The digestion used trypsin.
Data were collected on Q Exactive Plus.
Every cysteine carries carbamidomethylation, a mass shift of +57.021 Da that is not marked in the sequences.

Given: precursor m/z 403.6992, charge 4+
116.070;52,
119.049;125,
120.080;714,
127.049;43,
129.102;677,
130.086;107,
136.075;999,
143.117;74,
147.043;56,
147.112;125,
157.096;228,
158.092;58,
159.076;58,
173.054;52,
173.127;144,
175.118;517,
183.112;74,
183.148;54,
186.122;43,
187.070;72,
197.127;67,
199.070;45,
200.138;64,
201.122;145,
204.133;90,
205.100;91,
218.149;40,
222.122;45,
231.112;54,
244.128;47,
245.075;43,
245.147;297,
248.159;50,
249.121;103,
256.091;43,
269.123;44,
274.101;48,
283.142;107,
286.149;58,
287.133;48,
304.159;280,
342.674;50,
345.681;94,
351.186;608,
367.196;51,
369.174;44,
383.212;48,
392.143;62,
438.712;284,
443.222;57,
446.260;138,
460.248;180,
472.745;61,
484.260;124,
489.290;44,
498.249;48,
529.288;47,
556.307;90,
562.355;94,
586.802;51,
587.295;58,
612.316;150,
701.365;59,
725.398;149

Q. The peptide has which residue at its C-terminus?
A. R (arginine).

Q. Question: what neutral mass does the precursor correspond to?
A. 1610.768 Da, from (m/z − 1.00728) × 4.

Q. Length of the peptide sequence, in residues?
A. The peptide is 13 residues long.

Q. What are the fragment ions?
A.
Imm-F: 120.080
Imm-Y: 136.075
y1-NH3: 158.092
internal SA: 159.076
y1: 175.118
internal KD: 244.128
internal ED: 245.075
y4 2+: 245.147
internal DSA-H2O: 256.091
internal DSA: 274.101
a2: 283.142
y6-NH3 2+: 342.674
y6 2+: 351.186
internal FED: 392.143
y8 2+: 472.745
y4: 489.290
y9 2+: 529.288
y10 2+: 586.802
y6: 701.365

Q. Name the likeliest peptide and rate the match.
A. YFEDLKDPDSARR (99%)
Another precursor seems to contribute: VGESLLQTAHR (3+, m/z 404.22): b2 157.096, y3 383.212, y4 484.260, y5 612.316, y6 725.398